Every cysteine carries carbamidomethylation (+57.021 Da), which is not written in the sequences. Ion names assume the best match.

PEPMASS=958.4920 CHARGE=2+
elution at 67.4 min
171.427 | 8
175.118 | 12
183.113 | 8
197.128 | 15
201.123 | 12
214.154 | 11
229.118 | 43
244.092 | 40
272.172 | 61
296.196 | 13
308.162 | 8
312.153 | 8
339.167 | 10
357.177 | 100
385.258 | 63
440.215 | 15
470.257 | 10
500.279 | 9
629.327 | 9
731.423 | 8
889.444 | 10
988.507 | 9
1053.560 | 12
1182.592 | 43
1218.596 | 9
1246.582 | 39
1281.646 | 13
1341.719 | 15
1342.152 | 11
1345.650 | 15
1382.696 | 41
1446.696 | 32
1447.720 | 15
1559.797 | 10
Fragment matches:
  175.118 y1 +R
  272.172 y2 +P
  385.258 y3 +I
  500.279 y4 +D
  629.327 y5 +T(+27.99)
  889.444 y7 +M(+15.99)L
  988.507 y8 +V
  1246.582 y10 +EE
  1345.650 y11 +V
  1446.696 y12 +T
  1559.797 y13 +I
  229.118 b2 +LD
  357.177 b3 +Q
  470.257 b4 +I
  1053.560 y9-CH4SO
  1182.592 y10-CH4SO
  339.167 b3-H2O
  201.123 a2
  244.092 internal-DQ
Best candidate: LDQITVEEVM(+15.99)LT(+27.99)DIPR
Match confidence: 90%
Modified residues: oxidation on M10 and formylation on T12
Molecular formula: C82H138N20O30S
Share of listed intensity explained: 73%
Cleavages seen: 12 of 15
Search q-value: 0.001
Measured neutral mass: 1914.969 Da
Residues whose order the peaks leave open: L1-D2, M10-L11

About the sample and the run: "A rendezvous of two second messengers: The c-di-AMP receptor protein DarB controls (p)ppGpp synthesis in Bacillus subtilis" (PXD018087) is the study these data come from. Species sampled: Bacillus subtilis subsp. subtilis str. 168. Sample details: strain: 168; material: affinity pull-down eluate; extract: SDS-PAGE gel band, in-gel trypsin digest. Cleavage enzyme: trypsin. Fragmentation mode: HCD.